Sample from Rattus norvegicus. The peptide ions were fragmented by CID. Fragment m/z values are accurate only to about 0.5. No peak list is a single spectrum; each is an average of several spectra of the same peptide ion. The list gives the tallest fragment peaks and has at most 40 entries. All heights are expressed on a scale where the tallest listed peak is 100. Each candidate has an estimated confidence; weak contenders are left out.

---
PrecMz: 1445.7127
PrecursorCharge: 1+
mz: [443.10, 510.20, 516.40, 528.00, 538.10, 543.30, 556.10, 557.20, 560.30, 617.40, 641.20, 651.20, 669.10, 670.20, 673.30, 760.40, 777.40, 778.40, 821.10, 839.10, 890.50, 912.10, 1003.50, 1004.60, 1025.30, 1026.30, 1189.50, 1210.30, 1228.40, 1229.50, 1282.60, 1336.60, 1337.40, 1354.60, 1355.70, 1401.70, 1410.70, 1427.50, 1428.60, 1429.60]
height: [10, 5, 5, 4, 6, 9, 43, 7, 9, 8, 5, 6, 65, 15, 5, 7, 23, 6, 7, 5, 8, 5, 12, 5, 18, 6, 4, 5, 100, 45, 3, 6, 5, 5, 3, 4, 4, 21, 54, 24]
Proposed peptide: C(pyrocam)LGELIC(cam)TLNAAK
Estimated probability: 99%
Other contenders: -
Modified residues: cyclised carbamidomethylation on C1 and carbamidomethylation on C7 | Matched intensity: 77% | From protein: Triosephosphate isomerase (Tpi1, P48500) | Position in protein: 21-33
What each peak is: 1228.40 b(11) | 669.10 b(6) | 1428.60 precursor-NH3 | 1229.50 b(11) isotope | 556.10 b(5) | 777.40 y(7) | 1427.50 precursor-H2O | 1025.30 b(9)-H2O | 670.20 b(6) isotope | 1003.50 y(9) | 443.10 b(4) | 890.50 y(8) | 617.40 y(6) | 557.20 b(5) isotope | 1026.30 b(9)-H2O isotope | 651.20 b(6)-H2O | 778.40 y(7) isotope | 1004.60 y(9) isotope